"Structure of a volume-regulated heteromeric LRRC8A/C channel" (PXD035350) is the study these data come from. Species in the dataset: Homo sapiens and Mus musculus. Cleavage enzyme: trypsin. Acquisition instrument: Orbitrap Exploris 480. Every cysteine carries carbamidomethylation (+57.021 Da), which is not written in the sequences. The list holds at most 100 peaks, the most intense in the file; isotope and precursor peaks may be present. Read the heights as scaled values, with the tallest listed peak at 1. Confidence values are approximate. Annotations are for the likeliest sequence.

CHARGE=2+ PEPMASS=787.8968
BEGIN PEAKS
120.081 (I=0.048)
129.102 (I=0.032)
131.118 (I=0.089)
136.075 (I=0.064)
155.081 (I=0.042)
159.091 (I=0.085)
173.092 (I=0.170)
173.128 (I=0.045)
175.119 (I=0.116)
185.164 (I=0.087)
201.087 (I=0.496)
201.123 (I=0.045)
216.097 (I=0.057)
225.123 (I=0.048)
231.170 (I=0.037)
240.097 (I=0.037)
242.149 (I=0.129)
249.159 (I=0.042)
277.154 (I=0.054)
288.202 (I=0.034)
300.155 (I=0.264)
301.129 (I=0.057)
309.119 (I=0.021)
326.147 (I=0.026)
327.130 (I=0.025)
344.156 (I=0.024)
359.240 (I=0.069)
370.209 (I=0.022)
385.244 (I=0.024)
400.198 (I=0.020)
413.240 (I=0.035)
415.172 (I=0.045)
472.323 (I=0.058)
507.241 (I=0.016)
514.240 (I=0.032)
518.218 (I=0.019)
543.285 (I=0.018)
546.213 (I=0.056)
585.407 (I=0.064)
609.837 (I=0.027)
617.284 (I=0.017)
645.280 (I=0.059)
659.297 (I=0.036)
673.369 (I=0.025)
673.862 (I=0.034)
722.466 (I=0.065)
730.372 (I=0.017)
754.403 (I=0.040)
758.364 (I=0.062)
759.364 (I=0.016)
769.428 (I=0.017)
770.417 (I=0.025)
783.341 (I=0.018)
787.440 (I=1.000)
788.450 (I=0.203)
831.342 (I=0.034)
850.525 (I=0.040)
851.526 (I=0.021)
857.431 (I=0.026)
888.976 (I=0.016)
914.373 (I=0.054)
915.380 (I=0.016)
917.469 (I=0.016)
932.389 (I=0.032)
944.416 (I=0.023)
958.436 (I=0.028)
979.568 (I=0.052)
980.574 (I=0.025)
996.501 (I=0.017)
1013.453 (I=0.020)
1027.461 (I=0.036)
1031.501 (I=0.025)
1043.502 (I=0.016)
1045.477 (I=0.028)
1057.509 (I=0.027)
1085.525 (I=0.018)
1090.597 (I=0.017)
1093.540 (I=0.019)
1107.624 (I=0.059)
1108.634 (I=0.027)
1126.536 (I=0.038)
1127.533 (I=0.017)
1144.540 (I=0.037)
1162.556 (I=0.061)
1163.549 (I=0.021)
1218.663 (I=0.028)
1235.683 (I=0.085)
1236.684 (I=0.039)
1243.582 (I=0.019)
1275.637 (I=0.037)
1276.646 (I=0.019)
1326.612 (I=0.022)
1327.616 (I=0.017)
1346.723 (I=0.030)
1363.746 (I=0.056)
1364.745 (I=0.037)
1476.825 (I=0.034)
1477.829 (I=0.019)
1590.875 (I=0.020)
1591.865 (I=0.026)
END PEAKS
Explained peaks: 231.170 -> y2; 754.403 -> y7; 917.469 -> y8; 1031.501 -> y9; 1162.556 -> y10; 1275.637 -> y11; 201.087 -> b2; 300.155 -> b3; 413.240 -> b4; 958.436 -> b8; 1057.509 -> b9; 1243.582 -> b11; 1144.540 -> y10-18; 1326.612 -> b12-18; 173.092 -> a2; 385.244 -> a4; 400.198 -> int YHV; 415.172 -> int NYH; 514.240 -> int NYHV; 546.213 -> int MNYH; 136.075 -> imm Y; 1276.646 -> y11 iso1; 1327.616 -> b12-18 iso1
Interpretation: AEVIMNYHVGETVL, very strong, 99%
Formula: C70H111N17O22S | Calculated mass: 1573.7810 Da | Precursor mass error: -1.3 ppm | Intensity explained: 28% | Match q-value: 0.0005 | Neutral mass: 1573.779 Da | Peptide ends: one end was not made by the enzyme